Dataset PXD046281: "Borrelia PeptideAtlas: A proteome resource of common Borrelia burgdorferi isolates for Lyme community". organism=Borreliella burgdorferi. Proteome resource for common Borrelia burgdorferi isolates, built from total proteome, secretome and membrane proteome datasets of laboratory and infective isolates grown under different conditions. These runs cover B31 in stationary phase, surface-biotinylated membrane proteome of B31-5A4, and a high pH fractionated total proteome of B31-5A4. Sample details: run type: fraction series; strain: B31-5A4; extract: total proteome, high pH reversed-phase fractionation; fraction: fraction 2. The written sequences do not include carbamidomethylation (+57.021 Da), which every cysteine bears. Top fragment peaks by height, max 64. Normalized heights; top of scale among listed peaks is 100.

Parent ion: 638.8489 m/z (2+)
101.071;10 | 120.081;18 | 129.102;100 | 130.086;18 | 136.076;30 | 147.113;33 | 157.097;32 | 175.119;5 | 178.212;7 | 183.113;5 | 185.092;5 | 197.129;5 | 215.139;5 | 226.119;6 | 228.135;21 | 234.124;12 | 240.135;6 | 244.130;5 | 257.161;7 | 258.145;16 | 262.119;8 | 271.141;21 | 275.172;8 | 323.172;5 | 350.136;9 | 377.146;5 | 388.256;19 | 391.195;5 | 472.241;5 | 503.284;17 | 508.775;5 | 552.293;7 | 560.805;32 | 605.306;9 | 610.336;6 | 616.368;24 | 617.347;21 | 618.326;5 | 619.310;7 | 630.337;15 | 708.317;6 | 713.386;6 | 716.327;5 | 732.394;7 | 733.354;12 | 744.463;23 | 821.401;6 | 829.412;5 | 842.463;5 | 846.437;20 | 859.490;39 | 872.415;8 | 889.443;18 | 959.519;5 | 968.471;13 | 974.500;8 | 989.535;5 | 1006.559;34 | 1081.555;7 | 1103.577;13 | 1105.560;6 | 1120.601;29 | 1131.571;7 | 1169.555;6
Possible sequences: {"[Acetyl]-INFDKLDLQK as its M+1 isotope": "good, 85%", "[Acetyl]-IN[Deamidated]FDKLDLQK": "speculative, 5%"}
Chemical formula: C58H94N14O18
Backbone bonds with an ion: 9 of 9
Neutral mass: 1275.683 Da (M+1 peak)
Order not fixed by the main ion series: none
Annotated peaks for the leading candidate: immonium Q 101.071; immonium F 120.081; y1-H2O 129.102; y1-NH3 130.086; y1 147.113; y2-H2O 257.161; y2-NH3 258.145; y2 275.172; internal NFD 377.146; y3 388.256; internal FDK 391.195; internal DKLD 472.241; y4 503.284; y9-NH3++ 552.293; y9++ 560.805; y5 616.368; y6 744.463; y7-NH3 842.463; y7 859.490; y8-NH3 989.535; y8 1006.559; y9-NH3 1103.577; y9 1120.601